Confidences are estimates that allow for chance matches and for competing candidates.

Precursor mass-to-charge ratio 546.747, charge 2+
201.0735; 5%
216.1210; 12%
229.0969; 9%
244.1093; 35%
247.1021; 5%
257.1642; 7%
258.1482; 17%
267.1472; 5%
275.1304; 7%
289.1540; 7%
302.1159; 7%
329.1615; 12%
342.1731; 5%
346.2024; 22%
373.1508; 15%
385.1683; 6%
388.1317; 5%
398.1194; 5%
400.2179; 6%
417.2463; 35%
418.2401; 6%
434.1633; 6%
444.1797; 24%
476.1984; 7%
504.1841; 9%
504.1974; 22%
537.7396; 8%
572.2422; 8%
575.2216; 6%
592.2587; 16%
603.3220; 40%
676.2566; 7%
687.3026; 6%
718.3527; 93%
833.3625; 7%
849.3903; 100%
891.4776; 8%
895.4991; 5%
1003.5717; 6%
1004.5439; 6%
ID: GWMDWAAQK (very strong, 99%)
PTMs: none
Matched intensity: 64%
Cleavages seen: 5 of 8
Measured neutral mass: 1091.479 Da
What each peak is: 244.1093 -> b2; 258.1482 -> y2-NH3; 302.1159 -> internal-DW; 329.1615 -> internal-WAA; 346.2024 -> y3; 373.1508 -> internal-DWA; 400.2179 -> y4-NH3; 417.2463 -> y4; 537.7396 -> parent-H2O(2+); 603.3220 -> y5; 676.2566 -> b5; 718.3527 -> y6; 849.3903 -> y7

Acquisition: Digestion of the proteins employed trypsin. Spectra were acquired on timsTOF Pro.